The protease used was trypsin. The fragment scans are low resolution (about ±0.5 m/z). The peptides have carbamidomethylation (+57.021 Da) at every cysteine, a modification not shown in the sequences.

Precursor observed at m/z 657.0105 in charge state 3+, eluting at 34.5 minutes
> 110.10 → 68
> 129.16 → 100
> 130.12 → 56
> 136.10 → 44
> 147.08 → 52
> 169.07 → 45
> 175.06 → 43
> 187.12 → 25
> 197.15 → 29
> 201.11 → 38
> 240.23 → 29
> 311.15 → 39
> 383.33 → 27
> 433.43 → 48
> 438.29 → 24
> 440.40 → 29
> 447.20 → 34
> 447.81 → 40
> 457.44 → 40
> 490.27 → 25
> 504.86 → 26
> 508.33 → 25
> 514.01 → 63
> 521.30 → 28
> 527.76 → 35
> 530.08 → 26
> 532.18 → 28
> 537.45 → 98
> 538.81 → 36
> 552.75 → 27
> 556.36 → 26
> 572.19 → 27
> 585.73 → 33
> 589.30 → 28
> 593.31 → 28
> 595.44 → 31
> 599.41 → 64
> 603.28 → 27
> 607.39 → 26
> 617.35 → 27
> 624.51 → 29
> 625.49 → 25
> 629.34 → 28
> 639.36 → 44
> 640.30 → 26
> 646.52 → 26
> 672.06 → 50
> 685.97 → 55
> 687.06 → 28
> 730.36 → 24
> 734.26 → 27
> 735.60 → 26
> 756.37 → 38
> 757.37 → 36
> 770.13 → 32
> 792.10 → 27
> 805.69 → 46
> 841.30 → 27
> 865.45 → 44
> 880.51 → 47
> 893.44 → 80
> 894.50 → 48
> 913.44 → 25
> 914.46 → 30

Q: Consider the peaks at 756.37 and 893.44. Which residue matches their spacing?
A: A residue mass of 137.06, that of histidine (H), matches the observed gap of 137.07.

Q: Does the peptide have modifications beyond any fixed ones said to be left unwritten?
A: Negative.

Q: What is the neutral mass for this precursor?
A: Mass (neutral) 1968.010 Da, computed as (m/z − 1.00728) × 3.

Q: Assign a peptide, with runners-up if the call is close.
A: DANRLWHPVGSHPAAAAAK (99%)

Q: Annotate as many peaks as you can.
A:
- 147.08: y1
- 599.41: y7
- 880.51: y10
- 538.81: y12++
- 607.39: y13++
- 187.12: b2
- 756.37: b6
- 893.44: b7
- 447.20: b7++
- 617.35: b11++
- 685.97: b12++
- 734.26: b13++
- 770.13: b14++
- 805.69: b15++
- 841.30: b16++
- 129.16: y1-H2O
- 169.07: b2-H2O
- 490.27: y11++ or b13+++
- 110.10: imm H
- 894.50: b7 isotope

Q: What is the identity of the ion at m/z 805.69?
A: What appears at m/z 805.69 is b15++, namely the first 15 residues (DANRLWHPVGSHPAA), charge 2+.

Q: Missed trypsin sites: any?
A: 1, C-terminal to R4.